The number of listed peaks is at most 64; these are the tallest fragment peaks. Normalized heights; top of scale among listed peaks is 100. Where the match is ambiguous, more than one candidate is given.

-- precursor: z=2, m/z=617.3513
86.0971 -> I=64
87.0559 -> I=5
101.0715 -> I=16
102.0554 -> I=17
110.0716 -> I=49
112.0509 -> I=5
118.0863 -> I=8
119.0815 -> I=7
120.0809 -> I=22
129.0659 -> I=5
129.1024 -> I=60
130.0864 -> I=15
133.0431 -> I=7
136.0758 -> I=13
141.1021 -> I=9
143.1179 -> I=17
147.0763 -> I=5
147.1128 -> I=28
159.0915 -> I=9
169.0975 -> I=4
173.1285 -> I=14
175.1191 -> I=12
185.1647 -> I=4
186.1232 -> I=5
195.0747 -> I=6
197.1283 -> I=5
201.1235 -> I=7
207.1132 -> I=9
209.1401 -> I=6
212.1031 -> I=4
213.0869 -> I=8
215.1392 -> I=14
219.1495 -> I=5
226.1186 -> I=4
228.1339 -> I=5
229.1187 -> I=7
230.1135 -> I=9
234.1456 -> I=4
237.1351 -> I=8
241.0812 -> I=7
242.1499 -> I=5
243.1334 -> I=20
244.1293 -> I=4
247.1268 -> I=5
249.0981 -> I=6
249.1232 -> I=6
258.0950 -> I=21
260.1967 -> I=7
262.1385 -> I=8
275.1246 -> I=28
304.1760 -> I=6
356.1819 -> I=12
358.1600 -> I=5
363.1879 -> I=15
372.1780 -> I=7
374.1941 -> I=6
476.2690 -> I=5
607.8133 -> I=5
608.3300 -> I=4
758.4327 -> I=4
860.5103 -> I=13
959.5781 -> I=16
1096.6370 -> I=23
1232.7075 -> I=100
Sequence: HHVLGTIITDK, probability 0.99
Molecular formula: C55H92N16O16; Theoretical neutral mass: 1232.6877 Da; Error: +0.3 ppm; Backbone bonds with an ion: 7 of 10; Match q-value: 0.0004; Neutral mass: 1232.688 Da
Fragment annotation: 86.0971 -> immonium L/I; 110.0716 -> immonium H; 129.1024 -> y1-18; 130.0864 -> y1-17; 147.1128 -> y1; 244.1293 -> y2-18; 262.1385 -> y2; 275.1246 -> b2; 356.1819 -> b3-18; 363.1879 -> y3; 374.1941 -> b3; 476.2690 -> y4; 758.4327 -> b7; 860.5103 -> y8; 959.5781 -> y9; 1096.6370 -> y10

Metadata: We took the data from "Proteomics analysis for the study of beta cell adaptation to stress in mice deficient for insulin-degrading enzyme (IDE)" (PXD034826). Taxonomy: Mus musculus. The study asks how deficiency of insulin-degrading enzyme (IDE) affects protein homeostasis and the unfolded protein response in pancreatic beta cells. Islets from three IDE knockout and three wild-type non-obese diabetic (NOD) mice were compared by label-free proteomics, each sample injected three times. The peptides come from proteins digested with trypsin. Mass spectrometer used: timsTOF. Multiply charged fragments may be listed at their singly charged m/z, since the data were charge-deconvoluted.